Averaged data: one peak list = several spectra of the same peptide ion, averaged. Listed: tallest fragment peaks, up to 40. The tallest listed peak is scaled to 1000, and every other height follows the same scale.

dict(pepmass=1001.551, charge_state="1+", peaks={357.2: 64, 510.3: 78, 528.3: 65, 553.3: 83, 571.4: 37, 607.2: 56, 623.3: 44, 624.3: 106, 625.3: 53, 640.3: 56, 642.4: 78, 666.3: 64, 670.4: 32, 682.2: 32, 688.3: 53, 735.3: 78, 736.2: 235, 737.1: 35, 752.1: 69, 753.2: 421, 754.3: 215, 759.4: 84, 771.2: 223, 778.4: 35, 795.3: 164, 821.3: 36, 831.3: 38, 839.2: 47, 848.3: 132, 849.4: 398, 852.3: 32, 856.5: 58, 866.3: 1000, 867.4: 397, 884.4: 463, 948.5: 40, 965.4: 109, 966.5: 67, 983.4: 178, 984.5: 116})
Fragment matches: y7+ (759.4), b7+ (771.2), b8+ (884.4), b5-H2O+ (510.3), b6-H2O+ (624.3), b7-H2O+ (753.2), b8-H2O+ (866.3), precursor-H2O+ (983.4), b6-H2O+ 13C (625.3), b7-H2O+ 13C (754.3), b8-H2O+ 13C (867.4)
Peptide: LEATINELV (99%)
Calculated monoisotopic mass: 1000.5441 Da; Explained intensity: 58%; Protein: Thioredoxin (TXN, P10599); Residues: 97-105; Order taken from the database: L1-E2, A3-E7

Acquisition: Material from Homo sapiens was analysed. Method used for fragmentation: CID. MS2 resolution: low (0.5 m/z tolerance).